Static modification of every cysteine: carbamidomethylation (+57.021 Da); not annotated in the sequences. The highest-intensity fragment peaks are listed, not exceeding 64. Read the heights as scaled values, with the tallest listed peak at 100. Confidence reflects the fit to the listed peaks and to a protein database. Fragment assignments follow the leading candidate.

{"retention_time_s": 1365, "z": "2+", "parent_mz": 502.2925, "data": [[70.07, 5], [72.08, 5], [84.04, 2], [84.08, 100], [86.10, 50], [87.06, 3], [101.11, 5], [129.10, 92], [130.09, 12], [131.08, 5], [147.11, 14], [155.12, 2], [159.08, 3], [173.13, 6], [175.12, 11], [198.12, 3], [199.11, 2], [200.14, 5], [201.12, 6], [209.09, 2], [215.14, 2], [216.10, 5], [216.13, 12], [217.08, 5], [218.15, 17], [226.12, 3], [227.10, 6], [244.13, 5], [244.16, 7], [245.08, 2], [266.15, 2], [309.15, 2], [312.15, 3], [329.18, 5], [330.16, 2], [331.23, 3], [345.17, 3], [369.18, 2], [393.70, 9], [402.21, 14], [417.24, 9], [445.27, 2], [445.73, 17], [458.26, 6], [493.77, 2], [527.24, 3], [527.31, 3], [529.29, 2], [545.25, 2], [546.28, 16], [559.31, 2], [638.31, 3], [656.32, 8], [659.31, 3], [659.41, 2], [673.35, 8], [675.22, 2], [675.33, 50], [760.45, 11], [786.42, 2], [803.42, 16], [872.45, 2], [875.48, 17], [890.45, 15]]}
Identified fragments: y1 +K 147.11, y2 +A 218.15, y3 +I 331.23, y4 +N 445.27, y6 +LT 659.41, y7 +T 760.45, y8 +D 875.48, b2 +KD 244.13, b3 +T 345.17, b4 +L 458.26, b5 +T 559.31, b6 +N 673.35, y1-18 129.10, y1-17 130.09, y2-18 200.14, y2-17 201.12, b2-18 226.12, b2-17 227.10, b6-17 656.32, a1 101.11, a2 216.13, prec-17^2 493.77, int DTL-18 312.15, int LTN 329.18, int DTL 330.16, imm(K-17) 84.08, imm(L/I) 86.10, imm(N) 87.06
Interpretation: KDTLTNIAK
Chance of being right: 99%
Next best: nothing close
Formula: C43H78N12O15; Monoisotopic mass: 1002.5710 Da; Precursor mass error: -0.5 ppm; Matched intensity: 63%; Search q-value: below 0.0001; Taxon: Mytilus edulis; Measured neutral mass: 1002.570 Da
Probably co-isolated: LSKEEIER (2+, m/z 502.28): y1 175.12, y3 417.24, y5 675.33, y6 803.42, y7 890.45

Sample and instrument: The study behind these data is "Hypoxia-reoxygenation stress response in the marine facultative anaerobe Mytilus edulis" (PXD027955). The sample originates from Mytilus edulis. Conditions of this sample: material: digestive gland mitochondria; extract: phosphoprotein enrichment; treatment: hypoxia-reoxygenation (10 min anoxia, 15 min reoxygenation). Digestion enzyme: trypsin. The peptides were measured on Q Exactive.